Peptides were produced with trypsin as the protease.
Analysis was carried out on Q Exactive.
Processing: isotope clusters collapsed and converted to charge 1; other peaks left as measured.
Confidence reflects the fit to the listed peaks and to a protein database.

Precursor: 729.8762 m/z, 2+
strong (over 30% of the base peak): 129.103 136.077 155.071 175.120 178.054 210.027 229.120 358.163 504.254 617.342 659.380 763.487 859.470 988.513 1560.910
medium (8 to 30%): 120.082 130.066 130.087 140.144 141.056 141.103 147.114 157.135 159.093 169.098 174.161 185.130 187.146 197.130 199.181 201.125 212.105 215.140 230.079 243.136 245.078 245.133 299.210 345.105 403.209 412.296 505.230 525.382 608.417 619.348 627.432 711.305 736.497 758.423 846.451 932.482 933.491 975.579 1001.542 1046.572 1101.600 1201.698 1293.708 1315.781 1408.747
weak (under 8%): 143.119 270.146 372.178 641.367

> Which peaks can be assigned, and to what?
y1 +R = 175.120; y3 +NN = 403.209; y4 +T = 504.254; y5 +L = 617.342; y7 +EL = 859.470; y8 +E = 988.513; y9 +L = 1101.600; b2 +LD = 229.120; b3 +E = 358.163; a2 = 201.125; internal ELE = 372.178

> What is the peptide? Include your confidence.
1. LDELEELLTNNR: secure, 99%

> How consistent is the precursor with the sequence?
The deviation from the calculated m/z of 729.8754 is +1.1 ppm.

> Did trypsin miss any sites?
None were missed.

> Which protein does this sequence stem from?
NADH dehydrogenase [ubiquinone] iron-sulfur protein 2, mitochondrial (NDUFS2, O75306), residues 255 to 266.